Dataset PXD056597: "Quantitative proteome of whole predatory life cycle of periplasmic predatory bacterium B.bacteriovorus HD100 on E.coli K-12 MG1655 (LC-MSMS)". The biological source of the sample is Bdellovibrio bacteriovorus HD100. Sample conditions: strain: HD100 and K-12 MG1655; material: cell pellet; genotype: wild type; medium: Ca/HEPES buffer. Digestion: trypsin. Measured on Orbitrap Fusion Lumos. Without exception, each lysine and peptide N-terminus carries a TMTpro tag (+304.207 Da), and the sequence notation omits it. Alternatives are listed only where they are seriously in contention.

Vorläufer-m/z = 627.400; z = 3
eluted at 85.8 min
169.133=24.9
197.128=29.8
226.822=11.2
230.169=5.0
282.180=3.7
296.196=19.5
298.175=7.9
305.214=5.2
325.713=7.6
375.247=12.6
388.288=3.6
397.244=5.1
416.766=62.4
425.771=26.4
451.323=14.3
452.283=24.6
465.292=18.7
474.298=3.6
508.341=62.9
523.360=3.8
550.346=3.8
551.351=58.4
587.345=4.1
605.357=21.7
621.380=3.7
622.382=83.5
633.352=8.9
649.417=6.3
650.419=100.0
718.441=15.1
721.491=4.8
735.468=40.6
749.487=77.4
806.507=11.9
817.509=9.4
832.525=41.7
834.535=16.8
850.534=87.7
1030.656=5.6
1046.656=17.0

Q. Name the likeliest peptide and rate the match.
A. FVVVTPVVLNGK
Match probability: 0.99
Other contenders: n/a

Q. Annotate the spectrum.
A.
- 169.133: internal PV-CO
- 197.128: internal PV
- 296.196: internal PVV
- 298.175: internal VTP
- 305.214: intact tag
- 397.244: internal VVTP
- 451.323: y1
- 452.283: b1
- 508.341: y2
- 523.360: a2
- 551.351: b2
- 605.357: y3-NH3
- 622.382: y3
- 650.419: b3
- 718.441: y4-NH3
- 721.491: a4
- 735.468: y4
- 749.487: b4
- 817.509: y5-NH3
- 832.525: b5-H2O
- 834.535: y5
- 850.534: b5
- 1030.656: y7
- 1046.656: b7

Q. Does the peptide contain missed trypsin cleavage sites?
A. None were missed.